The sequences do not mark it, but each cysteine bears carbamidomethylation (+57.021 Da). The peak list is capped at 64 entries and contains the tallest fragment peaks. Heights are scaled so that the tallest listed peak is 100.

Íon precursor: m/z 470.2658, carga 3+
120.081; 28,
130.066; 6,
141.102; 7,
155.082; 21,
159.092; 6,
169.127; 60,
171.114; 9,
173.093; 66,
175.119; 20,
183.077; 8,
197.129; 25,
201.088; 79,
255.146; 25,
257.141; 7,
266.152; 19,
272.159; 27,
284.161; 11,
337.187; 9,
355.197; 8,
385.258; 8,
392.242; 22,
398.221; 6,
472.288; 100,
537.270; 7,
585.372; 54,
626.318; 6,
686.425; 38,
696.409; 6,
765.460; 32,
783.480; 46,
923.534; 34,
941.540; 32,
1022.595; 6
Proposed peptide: AEAPVSAPTISLPR
ID confidence: secure
Formula: C62H105N17O20
Share of listed intensity explained: 77%
Backbone bonds with an ion: 8 of 13
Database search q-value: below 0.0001
Protein match: Lipoprotein (BruAb1_1291, Q57CK6)
Position in protein: 38-51
Order not shown by the fragments: A1-E2, A3-V5, S6-A7, L12-P13
What each peak is: a2 173.093, y1 175.119, b2-H2O 183.077, internal PV 197.129, b2 201.088, y2-NH3 255.146, internal PVS-H2O 266.152, internal PVS 284.161, internal APVS 355.197, y3 385.258, y7++ 392.242, y4 472.288, b6-H2O 537.270, y5 585.372, b7 626.318, y6 686.425, y7-H2O 765.460, y7 783.480, y9-H2O 923.534, y9 941.540, y10-H2O 1022.595

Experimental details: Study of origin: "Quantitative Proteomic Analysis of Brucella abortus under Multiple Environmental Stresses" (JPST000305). Organism of origin: Brucella abortus. Sample details: strain: 104-M; material: cells. Protease: trypsin. Instrument for these spectra: Q Exactive.